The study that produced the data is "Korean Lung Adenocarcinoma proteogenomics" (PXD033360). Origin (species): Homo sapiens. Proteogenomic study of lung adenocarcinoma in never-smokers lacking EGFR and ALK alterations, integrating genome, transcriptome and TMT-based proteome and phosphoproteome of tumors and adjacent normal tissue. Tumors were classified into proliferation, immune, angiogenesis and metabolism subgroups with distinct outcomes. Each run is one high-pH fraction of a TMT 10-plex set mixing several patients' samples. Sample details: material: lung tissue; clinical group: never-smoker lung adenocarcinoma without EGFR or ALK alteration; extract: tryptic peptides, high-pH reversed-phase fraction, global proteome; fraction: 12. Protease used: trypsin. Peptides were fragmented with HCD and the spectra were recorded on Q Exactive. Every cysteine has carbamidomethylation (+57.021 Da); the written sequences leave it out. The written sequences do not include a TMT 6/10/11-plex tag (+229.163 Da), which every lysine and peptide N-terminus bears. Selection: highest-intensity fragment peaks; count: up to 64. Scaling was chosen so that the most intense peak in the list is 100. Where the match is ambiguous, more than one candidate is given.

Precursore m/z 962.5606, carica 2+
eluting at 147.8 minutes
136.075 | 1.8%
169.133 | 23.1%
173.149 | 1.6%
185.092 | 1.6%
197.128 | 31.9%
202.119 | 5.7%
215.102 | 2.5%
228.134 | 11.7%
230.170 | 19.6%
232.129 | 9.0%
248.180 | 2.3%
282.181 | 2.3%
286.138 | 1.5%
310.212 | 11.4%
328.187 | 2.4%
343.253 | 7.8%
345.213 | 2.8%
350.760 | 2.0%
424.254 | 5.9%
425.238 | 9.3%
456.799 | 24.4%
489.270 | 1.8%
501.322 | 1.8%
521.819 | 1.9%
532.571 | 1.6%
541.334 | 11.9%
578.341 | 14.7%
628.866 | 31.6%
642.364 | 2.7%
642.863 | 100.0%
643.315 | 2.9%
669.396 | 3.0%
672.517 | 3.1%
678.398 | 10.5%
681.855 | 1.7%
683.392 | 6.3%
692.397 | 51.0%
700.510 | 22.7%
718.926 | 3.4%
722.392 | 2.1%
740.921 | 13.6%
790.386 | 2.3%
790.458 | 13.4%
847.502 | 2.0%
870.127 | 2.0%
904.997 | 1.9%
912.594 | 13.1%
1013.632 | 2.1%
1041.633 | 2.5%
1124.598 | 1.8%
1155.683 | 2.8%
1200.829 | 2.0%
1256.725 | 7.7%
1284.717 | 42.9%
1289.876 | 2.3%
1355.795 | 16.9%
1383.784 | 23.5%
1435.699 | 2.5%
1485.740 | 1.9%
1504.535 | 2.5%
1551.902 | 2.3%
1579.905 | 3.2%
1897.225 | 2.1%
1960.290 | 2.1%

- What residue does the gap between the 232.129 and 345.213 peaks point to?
  The match is leucine or isoleucine (L/I): gap 113.084, residue mass 113.084.

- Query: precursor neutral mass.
  The expression (m/z − 1.00728) × 2 evaluates to 1923.107 Da.

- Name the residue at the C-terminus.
  That is valine (V).

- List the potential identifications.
  LKPDEGGEVPVLNV - 0.99

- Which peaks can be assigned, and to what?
  * 642.86 = b8^2+
* 692.40 = b9^2+
* 1284.72 = b8
* 197.13 = internal VP
* 1383.78 = b9
* 169.13 = internal VP-CO
* 700.51 = b2
* 230.17 = tag ion
* 1355.80 = a9
* 578.34 = b7^2+
* 740.92 = b10^2+
* 790.46 = b11^2+
* 912.59 = b4
* 541.33 = y5
* 228.13 = internal LN
* 310.21 = internal PVL
* 425.24 = internal EVPV
* 232.13 = y2
* 343.25 = b1
* 1256.73 = a8
* 683.39 = b9-H2O^2+
* 424.25 = internal PVLN
* 1579.91 = b11
* 672.52 = a2
* 345.21 = y3
* 1155.68 = b7
* 215.10 = y2-NH3
* 1041.63 = b5
* 328.19 = y3-NH3
* 1013.63 = a5
* 286.14 = internal GEV

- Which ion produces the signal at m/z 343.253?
  At m/z 343.253: b1, corresponding to the first residue (L), charge 1+.

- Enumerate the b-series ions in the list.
  b1, b2, b4, b5, b7, b8, b9, b10 and b11.

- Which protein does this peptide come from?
  ATP-binding cassette sub-family E member 1 (ABCE1, P61221), residues 396 to 409.

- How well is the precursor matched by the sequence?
  m/z calculated: 962.5614. Resulting error: -0.8 ppm.